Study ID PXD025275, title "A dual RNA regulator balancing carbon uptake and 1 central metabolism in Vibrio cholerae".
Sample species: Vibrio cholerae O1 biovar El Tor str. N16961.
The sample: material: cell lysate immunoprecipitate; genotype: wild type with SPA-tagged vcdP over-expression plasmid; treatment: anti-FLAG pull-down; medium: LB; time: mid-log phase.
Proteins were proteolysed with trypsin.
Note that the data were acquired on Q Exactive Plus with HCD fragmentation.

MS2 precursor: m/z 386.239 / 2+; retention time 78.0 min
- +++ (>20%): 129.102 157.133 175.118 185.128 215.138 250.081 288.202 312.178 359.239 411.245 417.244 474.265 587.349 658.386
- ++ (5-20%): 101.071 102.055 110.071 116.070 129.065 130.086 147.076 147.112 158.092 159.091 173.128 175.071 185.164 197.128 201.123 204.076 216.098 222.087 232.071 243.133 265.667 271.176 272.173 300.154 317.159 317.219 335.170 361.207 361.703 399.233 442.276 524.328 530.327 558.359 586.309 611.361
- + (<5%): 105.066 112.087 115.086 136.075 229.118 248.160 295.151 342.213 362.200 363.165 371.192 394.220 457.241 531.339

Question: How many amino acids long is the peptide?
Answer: Its length is 7 residues.

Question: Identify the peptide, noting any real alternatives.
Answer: IAIDAIR
Estimated confidence: 99%

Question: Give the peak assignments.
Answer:
m/z 658.386: y6
m/z 587.349: y5
m/z 288.202: y2
m/z 175.118: y1
m/z 157.133: a2
m/z 359.239: y3
m/z 474.265: y4
m/z 185.128: b2
m/z 158.092: y1-17
m/z 271.176: y2-17
m/z 300.154: internal AID
m/z 201.123: internal ID-28
m/z 371.192: internal AIDA
m/z 457.241: y4-17
m/z 112.087: imm R-17
m/z 229.118: internal ID
m/z 342.213: y3-17